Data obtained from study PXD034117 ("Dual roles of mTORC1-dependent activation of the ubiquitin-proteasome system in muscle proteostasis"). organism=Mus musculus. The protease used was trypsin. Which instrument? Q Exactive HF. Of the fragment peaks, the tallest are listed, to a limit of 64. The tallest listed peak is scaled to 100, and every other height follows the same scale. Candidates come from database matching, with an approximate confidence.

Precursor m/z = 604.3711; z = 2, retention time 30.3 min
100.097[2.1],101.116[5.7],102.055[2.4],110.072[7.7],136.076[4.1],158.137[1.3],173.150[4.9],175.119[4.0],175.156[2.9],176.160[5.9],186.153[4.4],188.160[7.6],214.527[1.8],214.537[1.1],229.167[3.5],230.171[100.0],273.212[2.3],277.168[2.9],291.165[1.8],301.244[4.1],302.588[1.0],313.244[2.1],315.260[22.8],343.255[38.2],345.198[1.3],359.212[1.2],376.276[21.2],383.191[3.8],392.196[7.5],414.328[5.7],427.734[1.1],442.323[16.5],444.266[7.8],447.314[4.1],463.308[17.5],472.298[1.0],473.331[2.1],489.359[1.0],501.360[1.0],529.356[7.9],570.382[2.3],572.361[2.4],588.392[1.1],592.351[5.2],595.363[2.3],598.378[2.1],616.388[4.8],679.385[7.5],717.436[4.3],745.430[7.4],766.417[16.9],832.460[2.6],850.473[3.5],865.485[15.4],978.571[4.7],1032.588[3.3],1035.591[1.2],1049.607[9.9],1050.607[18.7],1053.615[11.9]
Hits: {"(tmt)-LVSSESK(tmt)": "99%"}
PTMs: a TMT 6/10/11-plex tag on the N-terminus and a TMT 6/10/11-plex tag on K7
Elemental formula: C47[13C]8H96N10[15N]2O17
Theoretical neutral mass: 1206.7225 Da
Backbone bonds with an ion: 6 of 6
Protein match: Wolframin (Wfs1, P56695)
Location: 234-240
Measured neutral mass: 1206.728 Da
Order not shown by the fragments: none
Assignments:
| m/z | ion |
|---|---|
| 102.055 | imm(E) |
| 230.171 | cleaved tag |
| 315.260 | a1 |
| 343.255 | b1 |
| 376.276 | y1 |
| 414.328 | a2 |
| 442.323 | b2 |
| 463.308 | y2 |
| 501.360 | a3 |
| 529.356 | b3 |
| 588.392 | a4 |
| 592.351 | y3 |
| 595.363 | p-H2O++ |
| 598.378 | b4-H2O |
| 616.388 | b4 |
| 679.385 | y4 |
| 717.436 | a5 |
| 745.430 | b5 |
| 766.417 | y5 |
| 832.460 | b6 |
| 865.485 | y6 |